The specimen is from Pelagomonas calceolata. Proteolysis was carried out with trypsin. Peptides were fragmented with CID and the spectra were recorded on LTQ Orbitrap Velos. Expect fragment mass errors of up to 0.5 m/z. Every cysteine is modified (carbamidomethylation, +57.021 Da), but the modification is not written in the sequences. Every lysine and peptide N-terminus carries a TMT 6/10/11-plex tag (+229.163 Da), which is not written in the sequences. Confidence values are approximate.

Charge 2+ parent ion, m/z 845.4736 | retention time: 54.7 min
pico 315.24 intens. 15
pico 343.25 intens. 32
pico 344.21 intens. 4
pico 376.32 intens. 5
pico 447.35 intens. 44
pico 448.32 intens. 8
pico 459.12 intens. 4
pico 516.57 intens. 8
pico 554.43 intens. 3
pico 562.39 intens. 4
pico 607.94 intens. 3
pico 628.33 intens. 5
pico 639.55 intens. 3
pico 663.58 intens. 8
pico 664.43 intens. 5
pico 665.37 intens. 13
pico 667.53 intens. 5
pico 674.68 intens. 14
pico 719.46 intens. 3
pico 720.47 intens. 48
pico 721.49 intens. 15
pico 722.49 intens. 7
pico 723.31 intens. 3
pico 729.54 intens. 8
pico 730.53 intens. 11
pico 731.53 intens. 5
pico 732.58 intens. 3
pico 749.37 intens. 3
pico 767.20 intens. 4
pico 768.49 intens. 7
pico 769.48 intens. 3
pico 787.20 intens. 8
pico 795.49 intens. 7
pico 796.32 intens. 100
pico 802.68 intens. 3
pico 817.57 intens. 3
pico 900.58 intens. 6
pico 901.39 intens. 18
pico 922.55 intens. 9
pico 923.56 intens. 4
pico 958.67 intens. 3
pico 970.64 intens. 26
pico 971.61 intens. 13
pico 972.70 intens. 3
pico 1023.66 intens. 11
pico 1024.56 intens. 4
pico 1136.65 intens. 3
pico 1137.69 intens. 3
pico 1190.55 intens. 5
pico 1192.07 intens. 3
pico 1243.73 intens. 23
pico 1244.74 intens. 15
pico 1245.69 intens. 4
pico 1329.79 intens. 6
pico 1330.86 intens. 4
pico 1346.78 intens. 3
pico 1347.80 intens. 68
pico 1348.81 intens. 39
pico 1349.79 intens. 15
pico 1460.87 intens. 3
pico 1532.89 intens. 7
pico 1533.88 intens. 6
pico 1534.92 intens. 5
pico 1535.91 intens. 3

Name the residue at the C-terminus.
That is lysine (K).

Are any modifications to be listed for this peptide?
No modification to report.

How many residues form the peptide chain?
Residue count: 12.

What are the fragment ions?
1347.80 = y11; 720.47 = y5; 447.35 = y2; 1348.81 = y11+i; 343.25 = b1; 970.64 = b7; 1243.73 = b10; 315.24 = a1; 1244.74 = b10+i; 721.49 = y5+i; 674.68 = y11²⁺; 665.37 = y11-H2O²⁺; 971.61 = b7+i; 1023.66 = y8; 922.55 = y7; 448.32 = y2+i; 663.58 = y4; 768.49 = b5; 1329.79 = y11-H2O; 667.53 = b4; 376.32 = y1; 1330.86 = y11-H2O+i; 1024.56 = y8+i; 562.39 = y3; 923.56 = y7+i; 554.43 = b3; 639.55 = a4; 1136.65 = y9; 769.48 = b5+i; 1137.69 = y9+i; 817.57 = y6-H2O

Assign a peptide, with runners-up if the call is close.
IPNLTSDGTDAK
Conf.: near certain, 99%
Could also be: none close

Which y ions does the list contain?
y1, y2, y3, y4, y5, y7, y8, y9 and y11.